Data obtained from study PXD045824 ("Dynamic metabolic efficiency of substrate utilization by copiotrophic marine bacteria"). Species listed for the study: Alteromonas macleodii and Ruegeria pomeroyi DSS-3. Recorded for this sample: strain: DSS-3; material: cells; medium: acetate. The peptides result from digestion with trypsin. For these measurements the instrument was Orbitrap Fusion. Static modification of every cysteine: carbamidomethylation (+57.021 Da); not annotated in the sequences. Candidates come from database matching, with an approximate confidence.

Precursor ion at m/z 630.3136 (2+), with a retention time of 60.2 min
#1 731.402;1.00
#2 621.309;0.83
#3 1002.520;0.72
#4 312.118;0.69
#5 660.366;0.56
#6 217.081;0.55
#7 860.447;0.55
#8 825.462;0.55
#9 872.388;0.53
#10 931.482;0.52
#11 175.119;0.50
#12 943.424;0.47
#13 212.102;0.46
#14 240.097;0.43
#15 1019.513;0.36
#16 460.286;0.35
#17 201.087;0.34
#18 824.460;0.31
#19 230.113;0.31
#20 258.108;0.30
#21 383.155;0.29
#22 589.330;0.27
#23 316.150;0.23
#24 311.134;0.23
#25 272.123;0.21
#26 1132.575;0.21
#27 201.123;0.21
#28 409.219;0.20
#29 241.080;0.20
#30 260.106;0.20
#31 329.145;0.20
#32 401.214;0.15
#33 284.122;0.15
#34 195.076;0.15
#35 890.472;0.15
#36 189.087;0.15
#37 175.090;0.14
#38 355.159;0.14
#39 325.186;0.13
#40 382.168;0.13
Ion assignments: {"y1": 175.12, "y4": 460.29, "y5": 589.33, "y6": 660.37, "y7": 731.40, "y8": 860.45, "y9": 931.48, "y10": 1002.52, "b2": 258.11, "b3": 329.15, "b2-H2O": 240.10, "b2-NH3": 241.08, "b3-H2O": 311.13, "b3-NH3": 312.12, "b4-H2O": 382.17, "b4-NH3": 383.16, "a2": 230.11, "p-H2O++": 621.31, "int. EA": 201.09, "int. EAA": 272.12}
Likeliest peptide: QEAAEAAEATLR, probability 0.99
Modified residues: none | Chemical formula: C51H86N16O21 | Calculated monoisotopic mass: 1258.6153 Da | Bonds covered: 8 of 11 | Precursor neutral mass: 1258.613 Da | Residues whose order the peaks leave open: Q1-E2, A9-L11